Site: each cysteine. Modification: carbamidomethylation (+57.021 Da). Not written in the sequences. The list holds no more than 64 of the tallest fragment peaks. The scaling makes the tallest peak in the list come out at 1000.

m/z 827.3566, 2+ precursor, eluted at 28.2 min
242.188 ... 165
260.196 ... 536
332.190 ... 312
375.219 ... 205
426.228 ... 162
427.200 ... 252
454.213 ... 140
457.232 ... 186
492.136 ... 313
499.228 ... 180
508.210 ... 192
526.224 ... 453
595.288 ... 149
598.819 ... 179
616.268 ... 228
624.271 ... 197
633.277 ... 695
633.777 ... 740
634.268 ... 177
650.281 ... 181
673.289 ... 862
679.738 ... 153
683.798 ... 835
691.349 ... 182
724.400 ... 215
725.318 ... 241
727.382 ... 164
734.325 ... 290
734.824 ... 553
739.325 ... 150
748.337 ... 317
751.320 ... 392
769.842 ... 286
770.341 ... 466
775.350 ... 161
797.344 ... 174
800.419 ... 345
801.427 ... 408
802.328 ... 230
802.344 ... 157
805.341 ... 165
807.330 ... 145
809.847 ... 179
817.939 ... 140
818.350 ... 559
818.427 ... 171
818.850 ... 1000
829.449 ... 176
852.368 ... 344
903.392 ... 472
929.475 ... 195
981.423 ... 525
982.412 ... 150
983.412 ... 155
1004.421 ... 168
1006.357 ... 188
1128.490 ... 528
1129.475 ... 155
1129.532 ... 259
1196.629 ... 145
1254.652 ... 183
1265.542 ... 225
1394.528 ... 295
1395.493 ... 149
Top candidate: DATTHFETTCDDIK (prob. 99%)
PTMs: only the fixed ones
Calculated mass: 1652.6988 Da
Mass error: -0.1 ppm
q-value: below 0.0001
Measured neutral mass: 1652.699 Da
Peptide ends: one end was not made by the enzyme
Stretches of unproven order: C10-D11, I13-K14
Peak labels:
242.188 ... 165 <y2-H2O>
260.196 ... 536 <y2>
332.190 ... 312 <?>
375.219 ... 205 <y3>
426.228 ... 162 <?>
427.200 ... 252 <?>
454.213 ... 140 <?>
457.232 ... 186 <?>
492.136 ... 313 <TCDD internal>
499.228 ... 180 <?>
508.210 ... 192 <b5-H2O>
526.224 ... 453 <b5>
595.288 ... 149 <?>
598.819 ... 179 <?>
616.268 ... 228 <?>
624.271 ... 197 <y10-H2O++>
633.277 ... 695 <y10++>
633.777 ... 740 <y10++ isotope>
634.268 ... 177 <?>
650.281 ... 181 <y5>
673.289 ... 862 <b6>
679.738 ... 153 <?>
683.798 ... 835 <y11++>
691.349 ... 182 <?>
724.400 ... 215 <?>
725.318 ... 241 <y12-H2O++>
727.382 ... 164 <?>
734.325 ... 290 <y12++>
734.824 ... 553 <?>
739.325 ... 150 <?>
748.337 ... 317 <?>
751.320 ... 392 <y6>
769.842 ... 286 <y13++>
770.341 ... 466 <y13++ isotope>
775.350 ... 161 <?>
797.344 ... 174 <?>
800.419 ... 345 <?>
801.427 ... 408 <?>
802.328 ... 230 <?>
802.344 ... 157 <b7>
805.341 ... 165 <?>
807.330 ... 145 <?>
809.847 ... 179 <?>
817.939 ... 140 <?>
818.350 ... 559 <precursor-H2O++>
818.427 ... 171 <?>
818.850 ... 1000 <precursor-NH3++>
829.449 ... 176 <?>
852.368 ... 344 <y7>
903.392 ... 472 <b8>
929.475 ... 195 <?>
981.423 ... 525 <y8>
982.412 ... 150 <?>
983.412 ... 155 <?>
1004.421 ... 168 <b9>
1006.357 ... 188 <?>
1128.490 ... 528 <y9>
1129.475 ... 155 <?>
1129.532 ... 259 <?>
1196.629 ... 145 <?>
1254.652 ... 183 <?>
1265.542 ... 225 <y10>
1394.528 ... 295 <b12>
1395.493 ... 149 <?>

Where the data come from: The analysed material came from Homo sapiens. The sample: material: esophagogastric junction tissue. Proteolysis: trypsin. Which instrument? autoflex.